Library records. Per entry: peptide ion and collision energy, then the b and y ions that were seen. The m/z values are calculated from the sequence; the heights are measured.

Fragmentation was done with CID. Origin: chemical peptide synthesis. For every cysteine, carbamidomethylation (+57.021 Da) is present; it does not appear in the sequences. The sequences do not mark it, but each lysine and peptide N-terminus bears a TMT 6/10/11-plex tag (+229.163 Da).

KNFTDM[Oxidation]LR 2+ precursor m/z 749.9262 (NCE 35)
288.203 20 y2
435.238 390 y3
532.811 100 b5(2+)
550.265 20 y4
587.428 80 b1
606.328 20 b6(2+)
651.313 20 y5
662.870 30 b7(2+)
701.471 80 b2
798.381 20 y6
848.539 40 b3
912.424 60 y7
949.587 30 b4
1064.614 999 b5
1211.649 20 b6
1324.734 70 b7

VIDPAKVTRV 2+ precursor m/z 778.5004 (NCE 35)
329.239 70 b1
442.323 40 b2
474.303 10 y4
500.329 480 y7(2+)
557.350 929 b3
557.843 160 y8(2+)
614.385 10 y9(2+)
719.961 120 b9(2+)
999.651 999 y7
1082.697 20 b6
1114.678 50 y8
1227.762 70 y9

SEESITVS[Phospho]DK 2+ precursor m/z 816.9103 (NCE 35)
317.202 40 b1
376.276 999 y1
429.712 10 y5(2+)
446.245 190 b2
486.254 40 y6(2+)
491.303 280 y2
529.770 20 y7(2+)
575.287 190 b3
594.292 10 y8(2+)
658.301 210 y3
662.319 100 b4
757.369 70 y4
775.404 380 b5
858.417 140 y5
876.451 130 b6
971.501 60 y6
975.520 200 b7
1058.533 50 y7
1142.518 30 b8
1187.576 30 y8
1257.545 240 b9

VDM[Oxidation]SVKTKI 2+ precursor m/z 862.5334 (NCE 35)
329.239 106 b1
444.266 802 b2
474.336 61 y4(2+)
489.360 227 y2
523.871 61 y5(2+)
567.387 61 y6(2+)
567.833 45 b6(2+)
590.407 288 y3
591.301 121 b3
618.357 45 b7(2+)
640.904 878 y7(2+)
678.333 45 b4
698.418 136 y8(2+)
777.401 182 b5
796.986 999 b8(2+)
947.665 272 y4
1046.734 121 y5
1133.766 212 y6
1134.659 227 b6
1235.707 45 b7
1280.801 530 y7
1395.828 166 y8

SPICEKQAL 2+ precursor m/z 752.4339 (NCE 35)
317.202 280 b1
414.255 10 b2
489.268 20 y6(2+)
527.339 70 b3
587.339 200 b6(2+)
594.336 100 y8(2+)
651.368 719 b7(2+)
687.370 759 b4
688.456 330 y4
816.412 230 b5
817.498 130 y5
977.529 260 y6
1090.613 30 y7
1173.670 20 b6
1187.666 999 y8

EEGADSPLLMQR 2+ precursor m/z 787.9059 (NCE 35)
359.213 100 b1
434.218 20 y3
488.255 130 b2
545.277 50 b3
547.302 30 y4
616.314 60 b4
660.386 20 y5
731.341 949 b5
757.439 100 y6
818.373 100 b6
844.471 999 y7
959.498 60 y8
1028.510 130 b8
1030.535 30 y9
1087.556 160 y10
1141.594 100 b9
1216.599 80 y11
1272.634 40 b10
1400.693 60 b11

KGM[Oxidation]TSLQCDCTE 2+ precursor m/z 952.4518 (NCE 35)
587.428 166 b1
610.857 83 b7(2+)
748.386 999 b9(2+)
828.401 333 b10(2+)
878.925 416 b11(2+)
1092.649 83 b6
1220.707 166 b7

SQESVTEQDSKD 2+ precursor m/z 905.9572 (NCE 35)
317.202 50 b1
445.261 200 b2
491.303 60 y2
574.303 250 b3
575.793 10 y8(2+)
578.335 999 y3
661.335 280 b4
693.362 150 y4
747.860 20 y11(2+)
760.404 230 b5
821.420 170 y5
839.438 450 b11(2+)
861.452 240 b6
950.463 120 y6
990.494 220 b7
1051.510 420 y7
1118.553 130 b8
1150.579 100 y8
1233.580 879 b9
1237.611 260 y9
1320.612 50 b10
1366.654 60 y10
1494.712 10 y11

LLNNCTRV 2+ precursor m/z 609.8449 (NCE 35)
343.254 714 b1
456.338 571 b2
551.305 856 b7(2+)
570.381 428 b3
649.309 143 y5
684.424 428 b4
763.352 571 y6
844.455 428 b5
876.436 999 y7
945.503 285 b6

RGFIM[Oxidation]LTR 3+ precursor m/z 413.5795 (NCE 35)
389.251 500 y3
398.723 500 y6(2+)
532.810 999 b7(2+)
536.286 500 y4

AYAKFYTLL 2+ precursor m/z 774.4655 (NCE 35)
301.207 60 b1
446.786 100 b4(2+)
464.271 70 b2
507.315 10 y6(2+)
520.321 180 b5(2+)
535.308 60 b3
601.852 569 b6(2+)
652.376 999 b7(2+)
656.365 20 y5
708.918 829 b8(2+)
892.566 40 b4
1013.623 60 y6
1039.634 30 b5
1084.660 70 y7
1202.697 40 b6
1247.724 110 y8
1303.745 10 b7